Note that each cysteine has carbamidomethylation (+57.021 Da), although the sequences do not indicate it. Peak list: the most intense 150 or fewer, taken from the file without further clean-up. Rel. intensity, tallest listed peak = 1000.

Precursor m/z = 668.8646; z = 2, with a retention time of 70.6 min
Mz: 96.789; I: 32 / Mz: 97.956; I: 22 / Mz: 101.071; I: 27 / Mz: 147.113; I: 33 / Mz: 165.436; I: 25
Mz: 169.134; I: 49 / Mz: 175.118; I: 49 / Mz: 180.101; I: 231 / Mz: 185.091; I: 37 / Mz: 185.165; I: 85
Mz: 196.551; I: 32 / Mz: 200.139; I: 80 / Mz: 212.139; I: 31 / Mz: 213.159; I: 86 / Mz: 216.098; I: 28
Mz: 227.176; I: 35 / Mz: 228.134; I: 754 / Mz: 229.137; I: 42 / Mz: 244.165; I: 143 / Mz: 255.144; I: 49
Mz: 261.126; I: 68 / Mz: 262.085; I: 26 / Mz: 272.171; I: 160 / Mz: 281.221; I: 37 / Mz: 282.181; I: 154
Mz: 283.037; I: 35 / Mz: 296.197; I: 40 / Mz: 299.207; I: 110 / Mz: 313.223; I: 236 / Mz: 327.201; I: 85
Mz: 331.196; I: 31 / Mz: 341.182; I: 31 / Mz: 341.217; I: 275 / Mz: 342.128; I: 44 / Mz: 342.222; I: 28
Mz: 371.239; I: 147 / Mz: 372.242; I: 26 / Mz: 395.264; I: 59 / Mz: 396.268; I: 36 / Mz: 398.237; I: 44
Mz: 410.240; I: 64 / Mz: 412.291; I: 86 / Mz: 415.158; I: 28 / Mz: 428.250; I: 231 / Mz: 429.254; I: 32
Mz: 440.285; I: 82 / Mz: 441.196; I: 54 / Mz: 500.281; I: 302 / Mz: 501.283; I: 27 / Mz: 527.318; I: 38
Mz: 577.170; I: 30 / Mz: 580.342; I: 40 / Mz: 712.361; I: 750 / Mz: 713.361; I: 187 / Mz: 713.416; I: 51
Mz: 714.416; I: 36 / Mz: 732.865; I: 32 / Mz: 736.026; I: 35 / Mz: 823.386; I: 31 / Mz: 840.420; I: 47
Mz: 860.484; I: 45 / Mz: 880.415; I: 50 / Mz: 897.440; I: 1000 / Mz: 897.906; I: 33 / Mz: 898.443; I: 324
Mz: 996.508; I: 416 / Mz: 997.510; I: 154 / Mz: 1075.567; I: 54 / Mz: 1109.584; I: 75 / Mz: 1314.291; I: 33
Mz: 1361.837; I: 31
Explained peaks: Imm-Q = 101.071, y1 = 175.118, internal LV-CO = 185.165, a3 = 200.139, internal LV = 213.159, internal LL = 227.176, b3 = 228.134, b3 iso1 = 229.137, y2-NH3 = 255.144, y2 = 272.171, a4 = 313.223, b4 = 341.217, internal PDE = 342.128, b4 iso1 = 342.222, y3 = 371.239, y3 iso1 = 372.242, internal LVGQ = 398.237, a5 = 412.291, b5 = 440.285, internal PDEV = 441.196, y4 = 500.281, y4 iso1 = 501.283, y6 = 712.361, y6 iso1 = 713.361, y7-NH3 = 823.386, y7 = 840.420, y8-NH3 = 880.415, y8 = 897.440, y8 iso1 = 898.443, y9 = 996.508, y9 iso1 = 997.510, y10 = 1109.584
Putative IDs: {"GGLLVGQPDEVPR": "secure"}
PTMs: none | Calculated mass: 1335.7147 Da | Error: -0.0 ppm | Explained intensity: 72% | Measured neutral mass: 1335.715 Da

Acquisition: The sample was taken from Sparus aurata. Conditions of this sample: material: liver; trial: hypoxia; time: 48 h. The sample was digested using trypsin. Spectra were acquired on Q Exactive.